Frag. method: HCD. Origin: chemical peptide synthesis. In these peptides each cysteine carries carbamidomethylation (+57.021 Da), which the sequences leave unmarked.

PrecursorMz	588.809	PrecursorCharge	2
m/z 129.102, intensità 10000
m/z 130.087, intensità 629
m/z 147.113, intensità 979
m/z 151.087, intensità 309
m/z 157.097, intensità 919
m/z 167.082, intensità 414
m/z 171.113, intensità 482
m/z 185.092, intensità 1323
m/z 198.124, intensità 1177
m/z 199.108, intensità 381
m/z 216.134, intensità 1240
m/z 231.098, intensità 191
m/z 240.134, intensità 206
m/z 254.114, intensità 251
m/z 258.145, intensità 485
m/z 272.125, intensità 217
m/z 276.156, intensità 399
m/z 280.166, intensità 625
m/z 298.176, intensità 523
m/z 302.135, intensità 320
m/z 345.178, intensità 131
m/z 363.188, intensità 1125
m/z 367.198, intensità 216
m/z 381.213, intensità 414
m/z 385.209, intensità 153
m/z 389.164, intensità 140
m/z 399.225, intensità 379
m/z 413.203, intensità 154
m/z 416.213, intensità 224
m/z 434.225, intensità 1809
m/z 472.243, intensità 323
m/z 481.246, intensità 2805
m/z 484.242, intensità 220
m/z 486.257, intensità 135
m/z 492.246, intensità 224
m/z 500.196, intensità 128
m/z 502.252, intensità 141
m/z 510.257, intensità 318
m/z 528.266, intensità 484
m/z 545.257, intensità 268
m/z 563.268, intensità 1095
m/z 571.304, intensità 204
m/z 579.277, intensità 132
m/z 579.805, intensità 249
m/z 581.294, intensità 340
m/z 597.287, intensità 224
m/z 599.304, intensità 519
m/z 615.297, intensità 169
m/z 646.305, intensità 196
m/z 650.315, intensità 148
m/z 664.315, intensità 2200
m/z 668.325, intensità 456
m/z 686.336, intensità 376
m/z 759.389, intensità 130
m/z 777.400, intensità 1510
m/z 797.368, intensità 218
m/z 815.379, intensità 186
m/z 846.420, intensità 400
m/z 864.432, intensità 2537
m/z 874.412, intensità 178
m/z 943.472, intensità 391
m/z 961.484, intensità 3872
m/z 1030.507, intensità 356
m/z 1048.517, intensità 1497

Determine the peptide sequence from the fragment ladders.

Neutral precursor mass: 1175.603 Da, from m/z 588.809 at charge 2+.

y series, C-terminal end first, starting from the mass of water plus a proton (19.018):
y1 147.113: +128.095 = K
y2 276.156: +129.043 = E
y3 363.188: +87.032 = S
y4 434.225: +71.037 = A
y5 563.268: +129.043 = E
y6 664.315: +101.047 = T
y7 777.400: +113.085 = L/I
y8 864.432: +87.032 = S
y9 961.484: +97.052 = P
y10 1048.517: +87.033 = S
What is left from the last y ion to MH+: 128.09 = K

The b series is read from the N-terminus and starts from a proton (1.007):
b2 216.134: +215.127 = possibly K + S
b? 1030.507: +814.373 = unidentified residues
Step from the last b ion to MH+ less water: 128.09 = K

The matched sequence, KSPSLTEASEK, has a theoretical mass of 1175.603 Da. Note that the steps do not separate L from I.

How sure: 99%
Fragment assignments:
129.102: y_1-H2O
130.087: y_1-NH3
147.113: y_1
157.097: int(SP-CO)
167.082: int(SP-H2O)
185.092: int(SP)
198.124: b_2-H2O
199.108: b_2-NH3
216.134: b_2
231.098: int(TE)
254.114: int(SPS-H2O)
258.145: y_2-H2O
272.125: int(SPS)
276.156: y_2
280.166: int(PSL-H2O)
298.176: int(PSL)
302.135: int(TEA)
345.178: y_3-H2O
363.188: y_3
385.209: int(SPSL)
389.164: int(TEAS)
399.225: int(PSLT)
416.213: y_4-H2O
434.225: y_4
472.243: y_9-H2O(2+)
481.246: y_9(2+)
528.266: int(PSLTE)
545.257: y_5-H2O
563.268: y_5
579.805: parent-H2O(2+)
599.304: int(PSLTEA)
646.305: y_6-H2O
664.315: y_6
759.389: y_7-H2O
777.400: y_7
846.420: y_8-H2O
864.432: y_8
943.472: y_9-H2O
961.484: y_9
1030.507: b_10
1048.517: y_10